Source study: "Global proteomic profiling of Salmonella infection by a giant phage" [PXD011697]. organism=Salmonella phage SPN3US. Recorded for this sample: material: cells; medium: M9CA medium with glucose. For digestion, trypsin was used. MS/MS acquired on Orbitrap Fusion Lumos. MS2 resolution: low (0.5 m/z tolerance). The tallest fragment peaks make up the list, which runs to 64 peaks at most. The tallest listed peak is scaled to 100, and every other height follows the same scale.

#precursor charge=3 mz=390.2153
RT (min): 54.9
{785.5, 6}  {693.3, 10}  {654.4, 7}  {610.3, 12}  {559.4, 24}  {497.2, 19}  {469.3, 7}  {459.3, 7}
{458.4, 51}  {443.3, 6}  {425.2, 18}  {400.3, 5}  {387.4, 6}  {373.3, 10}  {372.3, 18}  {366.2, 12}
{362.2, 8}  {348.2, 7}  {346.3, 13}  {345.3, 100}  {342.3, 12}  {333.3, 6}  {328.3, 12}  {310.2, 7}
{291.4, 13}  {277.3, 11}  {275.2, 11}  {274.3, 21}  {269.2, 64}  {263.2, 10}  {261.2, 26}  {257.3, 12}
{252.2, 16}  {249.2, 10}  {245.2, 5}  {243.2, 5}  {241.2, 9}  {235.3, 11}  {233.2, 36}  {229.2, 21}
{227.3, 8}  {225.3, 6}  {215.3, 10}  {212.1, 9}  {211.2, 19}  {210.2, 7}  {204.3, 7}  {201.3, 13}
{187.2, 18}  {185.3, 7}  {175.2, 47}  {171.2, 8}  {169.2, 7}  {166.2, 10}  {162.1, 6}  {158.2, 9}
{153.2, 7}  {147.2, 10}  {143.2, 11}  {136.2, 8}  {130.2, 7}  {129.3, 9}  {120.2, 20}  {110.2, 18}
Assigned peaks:
mz,ion
175.2,y1 +R
274.3,y2 +V
345.3,y3 +A
458.4,y4 +I
559.4,y5 +T
269.2,b2 +MH
366.2,b3 +P
497.2,b4 +M
249.2,b4²⁺
610.3,b5 +L
654.4,y6-H2O
348.2,b3-H2O
693.3,b6-H2O
241.2,a2
469.3,a4
110.2,immonium H
459.3,y4 iso1
Leading candidate: MHPMLTIAVR - 99%
Molecular formula: C51H89N15O12S2; Share of listed intensity explained: 45%; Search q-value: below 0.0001; Residues the ladder does not order: M1-H2